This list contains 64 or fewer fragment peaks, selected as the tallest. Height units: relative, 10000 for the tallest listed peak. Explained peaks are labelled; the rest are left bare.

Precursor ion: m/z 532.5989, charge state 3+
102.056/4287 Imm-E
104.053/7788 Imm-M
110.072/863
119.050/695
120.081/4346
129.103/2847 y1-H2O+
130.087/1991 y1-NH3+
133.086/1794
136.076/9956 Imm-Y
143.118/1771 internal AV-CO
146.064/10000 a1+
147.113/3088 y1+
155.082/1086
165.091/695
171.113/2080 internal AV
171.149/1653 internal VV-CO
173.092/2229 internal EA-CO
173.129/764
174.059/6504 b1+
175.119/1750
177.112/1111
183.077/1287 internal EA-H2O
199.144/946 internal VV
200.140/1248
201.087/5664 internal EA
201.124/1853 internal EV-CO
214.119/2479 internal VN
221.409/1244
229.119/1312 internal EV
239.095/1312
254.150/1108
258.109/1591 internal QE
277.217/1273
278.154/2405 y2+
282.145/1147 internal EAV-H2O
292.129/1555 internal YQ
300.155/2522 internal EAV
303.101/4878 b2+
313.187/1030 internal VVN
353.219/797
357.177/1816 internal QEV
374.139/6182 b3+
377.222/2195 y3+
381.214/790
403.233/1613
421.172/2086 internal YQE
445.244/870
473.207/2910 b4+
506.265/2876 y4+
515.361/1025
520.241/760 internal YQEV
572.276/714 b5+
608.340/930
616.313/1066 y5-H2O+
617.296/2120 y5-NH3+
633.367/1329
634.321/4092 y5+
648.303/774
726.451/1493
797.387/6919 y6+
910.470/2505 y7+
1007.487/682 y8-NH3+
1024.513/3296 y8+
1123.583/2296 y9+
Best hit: (ac)-MEAVVNLYQEVMK
Chance of being right: 99%
Close rivals: -
Calculated monoisotopic mass: 1594.7735 Da | Precursor mass error: +0.9 ppm | Cleavages seen: 12 of 12 | Species: Homo sapiens | Precursor neutral mass: 1594.775 Da | Order taken from the database: none

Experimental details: The sample under study is from Homo sapiens. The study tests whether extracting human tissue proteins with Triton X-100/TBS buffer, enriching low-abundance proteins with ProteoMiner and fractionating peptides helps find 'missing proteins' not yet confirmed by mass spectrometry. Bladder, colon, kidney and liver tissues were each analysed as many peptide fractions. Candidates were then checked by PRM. Sample details: material: bladder tissue; method: LC-MS/MS, Q Exactive HF. The digest was prepared with trypsin. Ions fragmented via HCD.